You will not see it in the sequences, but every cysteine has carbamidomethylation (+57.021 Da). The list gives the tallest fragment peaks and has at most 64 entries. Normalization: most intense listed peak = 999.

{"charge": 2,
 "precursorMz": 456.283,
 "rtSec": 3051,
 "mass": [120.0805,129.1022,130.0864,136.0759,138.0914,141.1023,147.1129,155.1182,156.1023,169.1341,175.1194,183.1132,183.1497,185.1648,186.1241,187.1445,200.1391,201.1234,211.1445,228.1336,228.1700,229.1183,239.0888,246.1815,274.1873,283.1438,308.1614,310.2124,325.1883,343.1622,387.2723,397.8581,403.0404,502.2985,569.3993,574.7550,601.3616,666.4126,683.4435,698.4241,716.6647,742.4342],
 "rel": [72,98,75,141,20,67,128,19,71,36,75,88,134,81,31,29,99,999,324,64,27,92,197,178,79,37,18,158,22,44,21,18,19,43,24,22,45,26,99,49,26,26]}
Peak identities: 129.1022 [y1-H2O]; 130.0864 [y1-NH3]; 147.1129 [y1]; 183.1497 [int IP-CO]; 200.1391 [int LN-CO]; 201.1234 [a2]; 211.1445 [int IP]; 228.1336 [int LN]; 228.1700 [y2-H2O]; 229.1183 [b2]; 246.1815 [y2]; 310.2124 [int PLV]; 325.1883 [int NIP]; 343.1622 [b3]; 569.3993 [y5]; 666.4126 [y6-NH3]; 683.4435 [y6]
Best match: DLNIPLVK (highly likely)
Mods: none
Calculated mass: 910.5488 Da
Bonds covered: 4 of 7
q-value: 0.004
Precursor neutral mass: 910.551 Da

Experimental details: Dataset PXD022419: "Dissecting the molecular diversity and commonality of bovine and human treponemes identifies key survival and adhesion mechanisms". Recorded for this sample: organism: Treponema pedis; material: cell pellet. Enzymatic digestion was performed using trypsin. The instrument used was Q Exactive.